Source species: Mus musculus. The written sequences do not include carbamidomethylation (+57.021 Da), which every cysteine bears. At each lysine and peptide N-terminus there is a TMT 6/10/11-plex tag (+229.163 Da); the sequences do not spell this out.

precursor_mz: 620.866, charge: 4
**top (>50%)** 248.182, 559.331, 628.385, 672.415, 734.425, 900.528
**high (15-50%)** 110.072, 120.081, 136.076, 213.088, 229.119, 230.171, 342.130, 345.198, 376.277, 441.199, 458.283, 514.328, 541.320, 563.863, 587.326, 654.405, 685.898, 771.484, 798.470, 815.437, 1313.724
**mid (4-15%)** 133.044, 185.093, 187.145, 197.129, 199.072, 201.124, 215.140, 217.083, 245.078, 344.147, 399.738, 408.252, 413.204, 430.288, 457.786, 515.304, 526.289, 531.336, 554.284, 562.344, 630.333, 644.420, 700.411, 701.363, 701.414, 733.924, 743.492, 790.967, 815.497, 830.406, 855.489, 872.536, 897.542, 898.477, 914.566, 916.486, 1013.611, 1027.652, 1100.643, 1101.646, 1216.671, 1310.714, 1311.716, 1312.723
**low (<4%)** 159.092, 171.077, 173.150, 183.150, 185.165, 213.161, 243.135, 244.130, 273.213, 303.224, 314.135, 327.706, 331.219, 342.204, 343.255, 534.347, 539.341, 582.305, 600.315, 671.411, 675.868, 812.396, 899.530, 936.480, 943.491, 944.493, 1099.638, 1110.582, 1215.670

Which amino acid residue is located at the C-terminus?
Residue: lysine (K).

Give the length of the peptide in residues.
Length: 18 residues.

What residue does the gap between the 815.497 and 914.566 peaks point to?
It works out to 99.069, which fits valine (V) (residue mass 99.068).

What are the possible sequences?
N(+0.98)LTIVELPDEVIVPRGEK (prob. 99%)

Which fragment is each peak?
int PD-CO = 185.093; int IV-CO = 185.165; int LT-CO = 187.145; int VP = 197.129; int VE-CO = 201.124; int PD = 213.088; int IV = 213.161; int LT = 215.140; int DE-CO = 217.083; int VE = 229.119; whole tag = 230.171; int EL = 243.135; int DE = 245.078; int PDE = 342.130; int IVE = 342.204; int DEV = 344.147; b1+ = 345.198; y1+ = 376.277; y5-NH3++ = 399.738; y5++ = 408.252; a2+ = 430.288; int PDEV = 441.199; y6++ = 457.786; b2+ = 458.283; y7++ = 514.328; a3+ = 531.336; b3-H2O+ = 541.320; int PDEVI = 554.284; b3+ = 559.331; y3+ = 562.344; y8++ = 563.863; y9++ = 628.385; a4+ = 644.420; b4-H2O+ = 654.405; b4+ = 672.415; y10++ = 685.898; y4-NH3+ = 701.414; y11++ = 734.425; a5+ = 743.492; b5+ = 771.484; y12++ = 790.967; y5-NH3+ = 798.470; y5+ = 815.497; y13++ = 855.489; a6+ = 872.536; y6-NH3+ = 897.542; b6+ = 900.528; y6+ = 914.566; b7+ = 1013.611; y7+ = 1027.652

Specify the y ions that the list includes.
y1, y3, y5, y6, y7, y8, y9, y10, y11, y12 and y13.

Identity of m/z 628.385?
Ion y9++ is the peak at m/z 628.385: the last 9 residues (EVIVPRGEK), charge 2+.

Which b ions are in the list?
b1, b2, b3, b4, b5, b6 and b7.